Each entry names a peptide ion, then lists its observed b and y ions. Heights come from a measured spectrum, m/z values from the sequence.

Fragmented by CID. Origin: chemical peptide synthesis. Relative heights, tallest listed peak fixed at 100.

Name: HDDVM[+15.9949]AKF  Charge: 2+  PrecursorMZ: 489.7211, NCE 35
166.09 39 y1
234.10 2 b4^2+
253.09 20 b2
294.18 14 y2
306.16 2 y5^2+
307.62 8 b5^2+
343.13 8 b6^2+
363.68 2 y6^2+
365.22 6 y3
368.12 24 b3
407.18 86 b7^2+
421.19 6 y7^2+
467.19 39 b4
512.25 8 y4
611.32 12 y5
614.22 47 b5
685.26 100 b6
726.35 20 y6
813.36 35 b7
841.38 24 y7

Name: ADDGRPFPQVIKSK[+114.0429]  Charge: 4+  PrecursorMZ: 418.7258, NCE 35
159.43 5 y3^3+
187.07 15 b2
261.16 1 y1
295.19 4 y4^2+
302.10 3 b3
305.19 4 y7^3+
344.72 6 y5^2+
348.19 4 y2
380.17 6 b7^2+
386.56 4 y9^3+
428.70 3 b8^2+
438.59 2 y10^3+
457.28 17 y7^2+
457.60 26 y11^3+
471.25 3 b13^3+
476.28 14 y3
492.73 10 b9^2+
495.94 100 y12^3+
515.22 6 b5
530.81 1 y8^2+
534.29 36 y13^3+
542.26 7 b10^2+
579.34 3 y9^2+
589.37 19 y4
688.44 10 y5
743.41 1 y12^2+
759.34 1 b7

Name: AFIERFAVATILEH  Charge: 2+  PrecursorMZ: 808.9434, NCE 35
285.12 9 y2
398.20 14 y3
467.76 3 b8^2+
503.28 3 b9^2+
511.29 9 y4
553.80 9 b10^2+
578.83 13 y10^2+
610.35 4 b11^2+
612.34 14 y5
617.34 8 b5
643.35 4 y11^2+
666.89 4 b12^2+
683.37 24 y6
699.89 3 y12^2+
731.41 3 b13^2+
764.41 8 b6
773.42 6 y13^2+
782.44 11 y7
835.45 15 b7
853.48 4 y8
934.51 40 b8
1000.55 4 y9
1005.55 28 b9
1106.60 25 b10
1156.65 3 y10
1219.68 42 b11
1285.69 1 y11
1332.77 46 b12
1461.81 100 b13

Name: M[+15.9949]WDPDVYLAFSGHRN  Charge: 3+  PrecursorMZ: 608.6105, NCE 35
242.12 3 y4^2+
285.64 1 y5^2+
289.16 2 y2
334.12 10 b2
359.17 4 y6^2+
394.69 2 y7^2+
426.22 3 y3
449.15 10 b3
451.24 3 y8^2+
483.24 10 y4
532.77 9 y9^2+
546.20 2 b4
570.27 13 y5
582.30 12 y10^2+
639.81 3 y11^2+
688.34 100 y12^2+
717.34 12 y6
745.85 91 y13^2+
760.30 4 b6
768.33 1 b13^2+
788.38 10 y7
838.89 19 y14^2+
846.39 3 b14^2+
901.46 2 y8
923.36 8 b7
1064.53 2 y9
1107.48 2 b9

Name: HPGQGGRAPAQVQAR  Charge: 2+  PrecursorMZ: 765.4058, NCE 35
235.12 19 b2
473.28 3 y4
601.34 6 y5
619.84 6 y12^2+
648.35 100 y13^2+
672.38 3 y6
678.35 9 b14^2+
690.34 12 b7
696.88 22 y14^2+
769.43 6 y7
840.47 41 y8
1057.53 6 b11
1355.69 16 b14

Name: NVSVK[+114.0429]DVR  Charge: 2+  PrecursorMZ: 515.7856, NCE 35
175.12 5 y1
214.12 23 b2
274.19 55 y2
301.15 3 b3
365.71 2 y5^2+
389.21 10 y3
400.22 4 b4
409.23 21 y6^2+
458.76 23 y7^2+
631.35 24 y4
642.36 5 b5
730.42 12 y5
757.38 36 b6
817.45 100 y6
856.45 4 b7

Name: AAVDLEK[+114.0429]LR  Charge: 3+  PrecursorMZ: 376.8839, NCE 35
143.08 8 b2
175.12 2 y1
242.15 1 b3
265.67 2 y3^2+
288.20 4 y2
330.20 2 y4^2+
357.18 3 b4
386.74 14 y5^2+
444.25 12 y6^2+
470.26 1 b5
493.79 100 y7^2+
529.30 14 y8^2+
530.34 6 y3
659.38 2 y4
772.47 1 y5

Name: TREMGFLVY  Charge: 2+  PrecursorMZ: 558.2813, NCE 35
182.08 15 y1
258.16 2 b2
281.15 10 y2
387.20 1 b3
394.23 5 y3
418.21 10 b7^2+
467.74 100 b8^2+
518.24 2 b4
541.30 3 y4
722.33 8 b6
835.41 26 b7
934.48 44 b8